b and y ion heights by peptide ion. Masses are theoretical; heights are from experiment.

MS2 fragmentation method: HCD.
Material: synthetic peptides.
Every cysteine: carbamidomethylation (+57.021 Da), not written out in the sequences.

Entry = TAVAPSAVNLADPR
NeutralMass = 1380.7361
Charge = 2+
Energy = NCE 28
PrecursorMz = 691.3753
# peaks
mass_to_charge:173.092 i:23 ann:b2+
mass_to_charge:175.119 i:1 ann:y1+
mass_to_charge:272.172 i:100 ann:y2+
mass_to_charge:343.198 i:12 ann:b4+
mass_to_charge:387.199 i:2 ann:y3+
mass_to_charge:458.236 i:2 ann:y4+
mass_to_charge:520.280 i:16 ann:y10++
mass_to_charge:571.320 i:2 ann:y5+
mass_to_charge:598.320 i:1 ann:b7+
mass_to_charge:685.363 i:6 ann:y6+
mass_to_charge:784.431 i:5 ann:y7+
mass_to_charge:855.468 i:3 ann:y8+
mass_to_charge:942.500 i:5 ann:y9+
mass_to_charge:1039.553 i:59 ann:y10+
mass_to_charge:1110.579 i:13 ann:b12+
mass_to_charge:1209.659 i:2 ann:y12+
$$$$

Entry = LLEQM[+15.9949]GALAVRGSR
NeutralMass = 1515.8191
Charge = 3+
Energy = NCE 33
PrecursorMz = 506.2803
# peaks
mass_to_charge:175.119 i:4 ann:y1+
mass_to_charge:227.175 i:25 ann:b2+
mass_to_charge:287.675 i:1 ann:y5++
mass_to_charge:319.172 i:2 ann:y3+
mass_to_charge:323.193 i:6 ann:y6++
mass_to_charge:356.218 i:3 ann:b3+
mass_to_charge:379.735 i:11 ann:y7++
mass_to_charge:415.254 i:4 ann:y8++
mass_to_charge:443.764 i:44 ann:y9++
mass_to_charge:517.282 i:32 ann:y10++
mass_to_charge:581.311 i:44 ann:y11++
mass_to_charge:645.833 i:100 ann:y12++
mass_to_charge:702.375 i:26 ann:y13++
$$$$

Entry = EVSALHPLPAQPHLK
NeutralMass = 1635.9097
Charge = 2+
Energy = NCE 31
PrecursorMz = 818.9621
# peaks
mass_to_charge:260.197 i:7 ann:y2+
mass_to_charge:387.187 i:10 ann:b4+
mass_to_charge:494.309 i:49 ann:y4+
mass_to_charge:500.271 i:10 ann:b5+
mass_to_charge:569.330 i:20 ann:y10++
mass_to_charge:637.330 i:33 ann:b6+
mass_to_charge:689.367 i:20 ann:b13++
mass_to_charge:704.907 i:4 ann:y13++
mass_to_charge:790.457 i:35 ann:y7+
mass_to_charge:847.467 i:11 ann:b8+
mass_to_charge:903.541 i:7 ann:y8+
mass_to_charge:1000.594 i:100 ann:y9+
mass_to_charge:1015.557 i:8 ann:b10+
mass_to_charge:1137.653 i:17 ann:y10+
mass_to_charge:1143.616 i:25 ann:b11+
$$$$